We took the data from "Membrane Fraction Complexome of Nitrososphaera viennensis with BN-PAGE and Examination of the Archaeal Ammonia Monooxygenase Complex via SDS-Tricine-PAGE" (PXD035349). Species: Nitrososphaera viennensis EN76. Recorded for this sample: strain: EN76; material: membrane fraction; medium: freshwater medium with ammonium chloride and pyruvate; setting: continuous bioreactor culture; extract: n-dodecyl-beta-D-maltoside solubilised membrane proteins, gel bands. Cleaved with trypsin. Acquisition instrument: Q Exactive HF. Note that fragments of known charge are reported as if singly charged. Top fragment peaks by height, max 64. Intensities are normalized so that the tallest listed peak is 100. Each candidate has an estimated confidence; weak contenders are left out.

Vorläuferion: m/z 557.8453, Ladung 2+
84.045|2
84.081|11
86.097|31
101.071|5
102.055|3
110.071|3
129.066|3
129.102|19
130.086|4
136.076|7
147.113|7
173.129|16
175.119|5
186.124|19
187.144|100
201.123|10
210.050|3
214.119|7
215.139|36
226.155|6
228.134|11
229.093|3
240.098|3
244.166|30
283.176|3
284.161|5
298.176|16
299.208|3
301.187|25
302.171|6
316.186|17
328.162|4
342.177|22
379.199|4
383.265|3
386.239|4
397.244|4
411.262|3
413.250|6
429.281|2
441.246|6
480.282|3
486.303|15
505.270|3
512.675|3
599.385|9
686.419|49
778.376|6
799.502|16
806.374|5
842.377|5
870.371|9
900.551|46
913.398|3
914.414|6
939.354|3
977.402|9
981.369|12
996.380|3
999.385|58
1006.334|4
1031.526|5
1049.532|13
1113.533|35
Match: TITISIGKPGK
Certainty: confident
Could also be: none in contention
Modifications: none; Molecular formula: C50H91N13O15; Calculated mass: 1113.6758 Da; Precursor error: +0.3 ppm; Backbone bonds with an ion: 7 of 10; Source protein: Uncharacterized protein (NVIE_016740, A0A060HS03); Observed mass: 1113.676 Da; Cleavage: one end was not made by the enzyme; Residues whose order the peaks leave open: T1-I2, I4-S5, P9-G10
Labelled peaks: 84.081: imm. K-17, 86.097: imm. L/I, 129.102: y1-18, 130.086: y1-17, 147.113: y1, 173.129: internal IS-28, 186.124: y2-18, 187.144: a2, 201.123: internal IS, 215.139: b2, 226.155: internal KP, 283.176: y3-18, 284.161: y3-17, 298.176: b3-18, 299.208: internal IGK, 301.187: y3, 302.171: internal TIS, 316.186: b3, 386.239: internal SIGK, 411.262: b4-18, 429.281: y4, 486.303: y5, 599.385: y6, 799.502: y8, 900.551: y9